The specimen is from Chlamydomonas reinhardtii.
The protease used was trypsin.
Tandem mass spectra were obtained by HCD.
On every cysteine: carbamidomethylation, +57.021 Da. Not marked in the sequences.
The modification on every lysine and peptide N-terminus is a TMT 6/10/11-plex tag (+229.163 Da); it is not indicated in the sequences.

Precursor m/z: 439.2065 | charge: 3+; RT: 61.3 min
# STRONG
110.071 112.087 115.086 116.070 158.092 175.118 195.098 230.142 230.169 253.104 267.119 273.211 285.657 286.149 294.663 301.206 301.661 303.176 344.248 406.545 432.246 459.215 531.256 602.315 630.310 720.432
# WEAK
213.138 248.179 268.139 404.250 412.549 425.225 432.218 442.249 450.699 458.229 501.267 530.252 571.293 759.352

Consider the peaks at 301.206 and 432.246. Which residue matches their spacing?
A residue mass of 131.040, that of methionine (M), matches the observed gap of 131.040.

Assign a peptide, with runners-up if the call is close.
AMS(ph)EERQR
Confidence: firm, 99%

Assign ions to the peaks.
175.118 (y1) | 230.169 (whole tag) | 294.663 (y4(2+)) | 406.545 (precursor-98(3+)) | 301.206 (b1) | 112.087 (Imm-R-17) | 303.176 (y2) | 230.142 (y3(2+)) | 459.215 (y7-98(2+)) | 630.310 (b4-98) | 432.246 (b2) | 286.149 (y2-17) | 158.092 (y1-17) | 285.657 (y4-18(2+)) | 273.211 (a1) | 571.293 (y4-17) | 442.249 (y3-17) | 458.229 (b6-98(2+)) | 404.250 (a2) | 501.267 (b3-98) | 759.352 (b5-98)

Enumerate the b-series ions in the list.
b1 and b2.

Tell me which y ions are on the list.
y1, y2, y3 and y4.